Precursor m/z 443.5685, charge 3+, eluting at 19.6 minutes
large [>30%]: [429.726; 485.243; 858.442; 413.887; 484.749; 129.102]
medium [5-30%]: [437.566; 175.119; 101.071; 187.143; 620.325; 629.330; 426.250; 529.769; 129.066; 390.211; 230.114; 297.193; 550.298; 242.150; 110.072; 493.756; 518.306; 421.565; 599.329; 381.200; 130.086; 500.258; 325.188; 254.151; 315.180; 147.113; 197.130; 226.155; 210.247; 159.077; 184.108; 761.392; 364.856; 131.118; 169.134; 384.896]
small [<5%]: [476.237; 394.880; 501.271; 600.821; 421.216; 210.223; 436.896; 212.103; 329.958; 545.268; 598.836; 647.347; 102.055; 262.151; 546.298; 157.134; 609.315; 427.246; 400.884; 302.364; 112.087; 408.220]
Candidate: AGTLQPNEKQSR - near certain, 99%
Modifications: none
Molecular formula: C54H93N19O20
Precursor mass error: -0.6 ppm
Backbone bonds with an ion: 11 of 11
Protein: Cyclin-dependent kinase-like 5 (CDKL5, O76039)
Location: 455-466
Species: Homo sapiens
Precursor neutral mass: 1327.684 Da
Order not shown by the fragments: none
Interpreted peaks: 101.071 is a2, 102.055 is imm. E, 112.087 is imm. R-NH3, 129.066 is b2, 159.077 is int(GT), 175.119 is y1, 212.103 is b3-H2O, 230.114 is b3, 242.150 is int(LQ), 262.151 is y2, 325.188 is b4-H2O, 381.200 is y6 2+, 390.211 is y3, 400.884 is y10 3+, 421.216 is y7-NH3 2+, 429.726 is y7 2+, 437.566 is precursor-H2O 3+, 484.749 is y8-H2O 2+, 485.243 is y8-NH3 2+, 493.756 is y8 2+, 518.306 is y4, 550.298 is y9 2+, 600.821 is y10 2+, 620.325 is y11-H2O 2+, 629.330 is y11 2+, 647.347 is y5, 761.392 is y6, 858.442 is y7

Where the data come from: Biological source: Homo sapiens. The study examines how HER2-positive BT-474 breast cancer cells respond to the kinase inhibitor lapatinib and how kinome reprogramming and signalling rewiring arise in an established lapatinib-resistant cell line model. Proteome, kinome and phosphoproteome were profiled by mass spectrometry in three biological replicates. enzyme=trypsin. Precursors were fragmented using HCD.